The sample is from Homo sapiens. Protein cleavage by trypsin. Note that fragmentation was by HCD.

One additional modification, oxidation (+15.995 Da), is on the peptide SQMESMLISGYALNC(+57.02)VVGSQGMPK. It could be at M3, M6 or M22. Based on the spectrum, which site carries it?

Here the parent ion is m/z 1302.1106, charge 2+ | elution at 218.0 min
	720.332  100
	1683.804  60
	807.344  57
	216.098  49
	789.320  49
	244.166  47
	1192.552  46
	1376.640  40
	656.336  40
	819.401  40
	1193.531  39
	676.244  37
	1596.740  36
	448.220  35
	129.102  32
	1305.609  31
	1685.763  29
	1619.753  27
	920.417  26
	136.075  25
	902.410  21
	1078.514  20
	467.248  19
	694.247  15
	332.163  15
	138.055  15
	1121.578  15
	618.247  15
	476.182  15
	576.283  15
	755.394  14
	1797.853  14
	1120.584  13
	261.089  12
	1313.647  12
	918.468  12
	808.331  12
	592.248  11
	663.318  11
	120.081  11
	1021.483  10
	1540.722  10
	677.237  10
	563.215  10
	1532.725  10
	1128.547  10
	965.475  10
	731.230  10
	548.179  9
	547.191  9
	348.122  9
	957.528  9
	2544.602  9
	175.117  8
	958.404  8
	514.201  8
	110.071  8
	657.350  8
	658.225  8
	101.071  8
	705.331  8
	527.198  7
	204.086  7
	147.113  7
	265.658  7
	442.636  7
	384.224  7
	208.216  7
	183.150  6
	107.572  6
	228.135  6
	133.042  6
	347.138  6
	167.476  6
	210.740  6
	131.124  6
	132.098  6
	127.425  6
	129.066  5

The site of modification is M22; the peptide is SQMESMLISGYALNC(+57.02)VVGSQGM(+15.99)PK. For y7 at 720.332, b7 at 807.344 and y16 at 1683.804, M22 gives a match and placement on M6 gives none. Localization to M22 is in line with y7 at 720.332, b7 at 807.344 and y16 at 1683.804; localization to M3 is not.

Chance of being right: 90%
Ions assigned: 720.332 [y7]; 1683.804 [y16]; 807.344 [b7]; 216.098 [b2]; 789.320 [b7-H2O]; 244.166 [y2]; 1192.552 [y11]; 1376.640 [y13]; 656.336 [y7-CH4SO]; 819.401 [y8]; 676.244 [b6-H2O]; 1596.740 [y15]; 448.220 [y4]; 129.102 [y1-H2O]; 1305.609 [y12]; 1685.763 [b15]; 920.417 [b8]; 136.075 [Y immonium]; 902.410 [b8-H2O]; 1078.514 [y10]; 694.247 [b6]; 332.163 [internal-SML]; 476.182 [b4]; 576.283 [y5]; 261.089 [internal-ME]; 918.468 [y9]; 663.318 [y6]; 677.237 [b6-NH3]; 563.215 [b5]; 1128.547 [y11-CH4SO]; 348.122 [internal-MES]; 101.071 [Q immonium]; 147.113 [y1]; 384.224 [y4-CH4SO]; 228.135 [internal-LN]; 133.042 [C(cam) immonium]; 347.138 [b3]